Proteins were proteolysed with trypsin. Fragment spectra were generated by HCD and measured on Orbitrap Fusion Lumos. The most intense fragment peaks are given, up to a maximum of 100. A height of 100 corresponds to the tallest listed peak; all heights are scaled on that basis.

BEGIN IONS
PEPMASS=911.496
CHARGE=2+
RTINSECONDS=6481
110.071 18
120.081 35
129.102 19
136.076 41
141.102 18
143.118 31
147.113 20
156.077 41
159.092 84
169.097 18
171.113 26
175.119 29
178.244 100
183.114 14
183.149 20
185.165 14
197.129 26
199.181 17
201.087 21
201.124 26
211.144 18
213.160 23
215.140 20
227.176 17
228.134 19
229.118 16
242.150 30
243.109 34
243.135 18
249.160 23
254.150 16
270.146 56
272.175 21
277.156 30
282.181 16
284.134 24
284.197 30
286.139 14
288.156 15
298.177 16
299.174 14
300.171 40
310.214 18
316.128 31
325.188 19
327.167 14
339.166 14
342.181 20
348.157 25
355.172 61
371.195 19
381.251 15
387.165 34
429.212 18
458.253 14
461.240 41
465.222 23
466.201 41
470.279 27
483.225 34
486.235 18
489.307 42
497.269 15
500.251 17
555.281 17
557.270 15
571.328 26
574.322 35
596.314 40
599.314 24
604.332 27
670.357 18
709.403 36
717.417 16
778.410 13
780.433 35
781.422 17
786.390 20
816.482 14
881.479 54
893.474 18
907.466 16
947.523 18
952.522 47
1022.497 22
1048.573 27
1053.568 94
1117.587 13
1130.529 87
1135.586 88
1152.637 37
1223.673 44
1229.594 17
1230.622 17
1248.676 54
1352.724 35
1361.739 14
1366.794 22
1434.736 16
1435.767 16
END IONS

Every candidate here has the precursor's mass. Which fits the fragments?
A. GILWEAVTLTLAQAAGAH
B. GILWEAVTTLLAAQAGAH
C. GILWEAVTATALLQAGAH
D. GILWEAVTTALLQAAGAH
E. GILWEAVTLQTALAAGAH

C, that is, GILWEAVTATALLQAGAH.

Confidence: 0.99
Fragment assignments: y(11) 1053.568 | immonium W 159.092 | y(4) 355.172 | y(9) 881.479 | y(10) 952.522 | y(13) 1223.673 | y(5)-NH3 466.201 | y(1) 156.077 | y(6) 596.314 | y(12) 1152.637 | y(7) 709.403 | y(8) 780.433 | y(14) 1352.724 | int WEA 387.165 | y(5) 483.225 | a(2) 143.118 | b(3) 284.197 | b(4) 470.279 | b(2) 171.113 | y(3) 284.134 | b(5) 599.314 | int WEAV 486.235 | immonium H 110.071 | b(6) 670.357 | int LWE 429.212 | int LWEA 500.251